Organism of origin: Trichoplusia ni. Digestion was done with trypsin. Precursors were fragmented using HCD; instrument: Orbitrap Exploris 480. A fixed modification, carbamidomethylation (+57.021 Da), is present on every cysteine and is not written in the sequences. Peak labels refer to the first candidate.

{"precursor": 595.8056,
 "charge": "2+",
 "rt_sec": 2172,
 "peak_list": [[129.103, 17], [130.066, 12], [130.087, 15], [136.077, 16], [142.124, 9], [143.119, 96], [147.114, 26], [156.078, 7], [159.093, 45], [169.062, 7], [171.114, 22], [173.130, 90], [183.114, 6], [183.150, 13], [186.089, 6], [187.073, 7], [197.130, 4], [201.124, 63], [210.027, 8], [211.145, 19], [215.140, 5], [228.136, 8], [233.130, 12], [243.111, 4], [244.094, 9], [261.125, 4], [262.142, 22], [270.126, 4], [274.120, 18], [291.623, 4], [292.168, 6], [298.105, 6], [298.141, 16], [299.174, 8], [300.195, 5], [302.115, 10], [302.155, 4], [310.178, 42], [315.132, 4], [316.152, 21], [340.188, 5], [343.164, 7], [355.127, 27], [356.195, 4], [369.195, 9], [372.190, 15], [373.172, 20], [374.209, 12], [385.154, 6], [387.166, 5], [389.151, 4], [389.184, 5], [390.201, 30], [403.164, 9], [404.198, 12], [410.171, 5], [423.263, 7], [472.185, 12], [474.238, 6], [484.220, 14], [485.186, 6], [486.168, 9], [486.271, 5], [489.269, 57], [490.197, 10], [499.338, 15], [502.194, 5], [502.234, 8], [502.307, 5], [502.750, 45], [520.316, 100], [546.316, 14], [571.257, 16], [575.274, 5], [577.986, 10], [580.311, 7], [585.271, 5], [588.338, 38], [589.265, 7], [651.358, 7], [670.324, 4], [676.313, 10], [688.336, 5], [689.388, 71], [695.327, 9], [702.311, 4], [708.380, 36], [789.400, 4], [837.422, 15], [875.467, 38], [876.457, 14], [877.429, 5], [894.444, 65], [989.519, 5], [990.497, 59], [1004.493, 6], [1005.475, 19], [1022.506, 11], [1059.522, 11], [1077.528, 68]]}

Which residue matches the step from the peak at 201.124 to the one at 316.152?
Delta = 115.028; match: aspartate (D) (residue mass 115.027).

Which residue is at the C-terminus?
K (lysine).

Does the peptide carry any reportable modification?
The answer is no.

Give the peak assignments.
y1 = 147.114, y2 = 262.142, y3 = 390.201, y4 = 489.269, y5 = 588.338, y6 = 689.388, y7 = 875.467, y8 = 990.497, y9 = 1077.528, b2 = 201.124, b3 = 316.152, b4 = 502.234, y1-H2O = 129.103, y1-NH3 = 130.087, y3-H2O = 372.190, y3-NH3 = 373.172, y9-H2O = 1059.522, b2-H2O = 183.114, b3-H2O = 298.141, b4-H2O = 484.220, b5-H2O = 585.271, a2 = 173.130, a4 = 474.238, internal-VQ = 228.136, internal-QD = 244.094, internal-DW-CO = 274.120, internal-TVV = 300.195, internal-DW = 302.115, internal-VQD = 343.164, internal-DWT-H2O = 385.154, internal-SDW = 389.151, internal-DWT = 403.164, internal-WTVV = 486.271, internal-SDWT = 490.197, Imm-W = 159.093

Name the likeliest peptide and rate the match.
1. ISDWTVVQDK - confident, 99%

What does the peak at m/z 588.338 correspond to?
m/z 588.338 corresponds to y5, i.e. the last 5 residues (VVQDK), charge 1+.

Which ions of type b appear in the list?
b2, b3 and b4.

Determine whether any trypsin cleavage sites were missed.
Count: 0.

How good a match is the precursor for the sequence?
The theoretical m/z is 595.8062, which gives an error of -1.1 ppm.